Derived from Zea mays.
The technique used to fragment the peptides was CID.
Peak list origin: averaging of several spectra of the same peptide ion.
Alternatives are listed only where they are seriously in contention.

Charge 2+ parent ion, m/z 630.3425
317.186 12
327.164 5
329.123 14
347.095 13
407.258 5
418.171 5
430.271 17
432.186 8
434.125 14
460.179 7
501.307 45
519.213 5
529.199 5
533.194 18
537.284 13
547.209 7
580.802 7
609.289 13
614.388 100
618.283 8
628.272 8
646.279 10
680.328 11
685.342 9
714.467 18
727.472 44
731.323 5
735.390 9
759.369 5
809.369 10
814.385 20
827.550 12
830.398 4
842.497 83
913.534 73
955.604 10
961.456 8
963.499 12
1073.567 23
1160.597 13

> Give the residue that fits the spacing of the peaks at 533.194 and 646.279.
The interval measures 113.085 and matches leucine or isoleucine (L/I), residue mass 113.084.

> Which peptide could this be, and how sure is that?
VSC[Carbamidomethyl]ADILALAAR
Confidence: 0.99

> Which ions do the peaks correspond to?
317.186 y3
329.123 b3-H2O
347.095 internal-C[Carbamidomethyl]AD
418.171 b4
430.271 y4
434.125 internal-SC[Carbamidomethyl]AD
460.179 internal-C[Carbamidomethyl]ADI
501.307 y5
533.194 b5
537.284 y10++
580.802 y11++
614.388 y6
618.283 a6
628.272 b6-H2O
646.279 b6
727.472 y7
759.369 b7
830.398 b8
842.497 y8
913.534 y9
1073.567 y10
1160.597 y11

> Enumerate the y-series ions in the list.
y3, y4, y5, y6, y7, y8, y9, y10 and y11.

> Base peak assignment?
The peak at m/z 614.388 is the ion y6, which here means the last 6 residues (LALAAR), charge 1+.

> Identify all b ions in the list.
b4, b5, b6, b7 and b8.

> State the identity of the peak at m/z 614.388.
The peak at m/z 614.388 comes from y6, that is, the last 6 residues (LALAAR), charge 1+.